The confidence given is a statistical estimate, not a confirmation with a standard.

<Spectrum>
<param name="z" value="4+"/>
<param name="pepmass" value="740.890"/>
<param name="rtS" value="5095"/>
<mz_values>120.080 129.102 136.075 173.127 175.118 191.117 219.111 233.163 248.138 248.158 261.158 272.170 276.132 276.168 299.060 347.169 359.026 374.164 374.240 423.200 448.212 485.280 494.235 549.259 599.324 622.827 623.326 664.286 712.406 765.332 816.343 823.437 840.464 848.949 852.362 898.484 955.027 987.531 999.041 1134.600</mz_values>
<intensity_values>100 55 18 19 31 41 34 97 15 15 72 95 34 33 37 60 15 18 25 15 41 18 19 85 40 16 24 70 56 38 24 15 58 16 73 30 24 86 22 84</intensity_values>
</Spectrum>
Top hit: LFIFKPNSPSILDHSVISISTDTGSER
ID confidence: 0.90
Elemental formula: C132H210N34O43
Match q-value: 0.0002
Protein match: Dolichyl-diphosphooligosaccharide--protein glycosyltransferase subunit 3 (OST3, P48439)
Species: Saccharomyces cerevisiae
Precursor neutral mass: 2959.531 Da
Fragment matches: [(120.080, "imm F"), (175.118, "y1"), (233.163, "a2"), (261.158, "b2"), (276.168, "int. FK"), (374.164, "y3-17"), (374.240, "b3"), (448.212, "y4"), (549.259, "y5"), (599.324, "b16(3+)"), (664.286, "y6"), (765.332, "y7"), (848.949, "b15(2+)"), (852.362, "y8"), (898.484, "b16(2+)"), (955.027, "b17(2+)")]

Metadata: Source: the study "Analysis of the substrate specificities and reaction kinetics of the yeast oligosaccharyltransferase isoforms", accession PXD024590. Sample species: Saccharomyces cerevisiae. Conditions of this sample: strain: BY4742 derivative; material: purified oligosaccharyltransferase complex; genotype: OST3 complex only (ost6 deletion, OST3 overexpression, OST4-1D4 tag); extract: tryptic peptides, EndoH deglycosylated. Digestion protease: trypsin. Fragmentation was carried out by HCD, with Q Exactive as the instrument.